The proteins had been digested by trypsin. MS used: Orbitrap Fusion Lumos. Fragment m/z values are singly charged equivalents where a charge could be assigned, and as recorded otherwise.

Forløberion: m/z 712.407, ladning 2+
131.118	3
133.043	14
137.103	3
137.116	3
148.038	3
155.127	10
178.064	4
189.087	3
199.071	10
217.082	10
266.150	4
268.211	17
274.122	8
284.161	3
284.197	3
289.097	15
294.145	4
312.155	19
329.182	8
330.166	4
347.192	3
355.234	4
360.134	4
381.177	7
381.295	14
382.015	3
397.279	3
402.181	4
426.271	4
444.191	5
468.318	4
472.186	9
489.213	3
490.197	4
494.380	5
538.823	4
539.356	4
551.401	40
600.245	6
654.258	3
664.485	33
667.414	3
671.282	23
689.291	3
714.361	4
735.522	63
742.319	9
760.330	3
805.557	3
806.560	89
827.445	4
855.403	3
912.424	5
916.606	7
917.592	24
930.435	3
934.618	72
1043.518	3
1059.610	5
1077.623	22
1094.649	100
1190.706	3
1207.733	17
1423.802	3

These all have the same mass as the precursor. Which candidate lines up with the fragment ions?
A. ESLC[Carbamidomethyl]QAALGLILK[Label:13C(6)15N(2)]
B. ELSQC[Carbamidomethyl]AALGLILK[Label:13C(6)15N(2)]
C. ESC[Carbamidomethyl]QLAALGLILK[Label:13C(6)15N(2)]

A: ESLC[Carbamidomethyl]QAALGLILK[Label:13C(6)15N(2)]. Count of matched b and y ions: 18 for A, 14 for B and 14 for C.

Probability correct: 0.99
Peaks accounted for: y10 (1094.649), y8 (806.560), y9 (934.618), y7 (735.522), y5 (551.401), y6 (664.485), y9-17 (917.592), b6-18 (671.282), y10-17 (1077.623), b3-18 (312.155), y11 (1207.733), y2 (268.211), C[Carbamidomethyl]Q internal (289.097), C(cam) immonium (133.043), y3 (381.295), b2 (217.082), b2-18 (199.071), y1 (155.127), b7-18 (742.319), b4-18 (472.186), LC[Carbamidomethyl] internal (274.122), b5-18 (600.245), y4 (494.380), b9-18 (912.424), b3 (330.166), LC[Carbamidomethyl]Q internal (402.181), b4 (490.197), ALGL internal (355.234), C[Carbamidomethyl]QA internal (360.134), b8-18 (855.403), b9 (930.435), b7 (760.330), LGLI internal (397.279), b10 (1043.518), y11-17 (1190.706), prec (1423.802), SLC[Carbamidomethyl]Q internal (489.213), LGL internal (284.197), b6 (689.291), a2 (189.087), y1-18 (137.116)